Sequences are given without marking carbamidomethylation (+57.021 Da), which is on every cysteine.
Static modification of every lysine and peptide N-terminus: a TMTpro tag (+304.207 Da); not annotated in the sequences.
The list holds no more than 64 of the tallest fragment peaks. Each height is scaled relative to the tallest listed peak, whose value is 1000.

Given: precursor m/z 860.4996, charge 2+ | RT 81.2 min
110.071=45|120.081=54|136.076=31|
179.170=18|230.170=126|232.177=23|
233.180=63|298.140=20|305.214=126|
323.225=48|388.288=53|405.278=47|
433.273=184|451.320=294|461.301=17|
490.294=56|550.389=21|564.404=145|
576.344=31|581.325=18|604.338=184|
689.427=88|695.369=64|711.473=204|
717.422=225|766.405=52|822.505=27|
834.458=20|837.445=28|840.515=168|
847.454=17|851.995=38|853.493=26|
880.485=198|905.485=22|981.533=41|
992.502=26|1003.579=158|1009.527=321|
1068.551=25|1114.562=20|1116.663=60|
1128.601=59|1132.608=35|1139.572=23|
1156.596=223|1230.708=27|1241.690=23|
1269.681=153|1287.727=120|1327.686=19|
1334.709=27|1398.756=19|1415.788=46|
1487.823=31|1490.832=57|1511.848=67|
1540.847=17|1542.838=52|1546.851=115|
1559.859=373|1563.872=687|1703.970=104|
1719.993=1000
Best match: QGNLYEFLK
Chance of being right: 99%
Chemical formula: C68[13C]14H128N14[15N]4O21
Precursor mass error: -0.4 ppm
Explained intensity: 65%
Neutral mass: 1718.985 Da
Labelled peaks: 120.081 -> imm(F), 136.076 -> imm(Y), 305.214 -> cleaved tag, 405.278 -> a1+, 433.273 -> b1+, 451.320 -> y1+, 490.294 -> b2+, 564.404 -> y2+, 576.344 -> a3+, 604.338 -> b3+, 689.427 -> a4+, 711.473 -> y3+, 717.422 -> b4+, 822.505 -> y4-H2O+, 840.515 -> y4+, 851.995 -> precursor-NH3++, 880.485 -> b5+, 981.533 -> a6+, 992.502 -> b6-NH3+, 1003.579 -> y5+, 1009.527 -> b6+, 1116.663 -> y6+, 1128.601 -> a7+, 1139.572 -> b7-NH3+, 1156.596 -> b7+, 1230.708 -> y7+, 1241.690 -> a8+, 1269.681 -> b8+, 1287.727 -> y8+, 1719.993 -> precursor+

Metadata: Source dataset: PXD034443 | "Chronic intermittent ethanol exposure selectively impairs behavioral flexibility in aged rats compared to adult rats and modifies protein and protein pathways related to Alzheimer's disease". Sampled organism(s): Rattus norvegicus. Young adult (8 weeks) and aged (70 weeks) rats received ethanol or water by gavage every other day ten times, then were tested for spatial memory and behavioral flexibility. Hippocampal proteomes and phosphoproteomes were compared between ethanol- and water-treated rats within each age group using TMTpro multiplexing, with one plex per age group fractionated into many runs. The sample: material: hippocampus; time: young adult (8 weeks old at start); tmt mix: ethanol gavage and water gavage rats; fraction: 10. The proteins had been digested by trypsin. For these measurements the instrument was Q Exactive HF.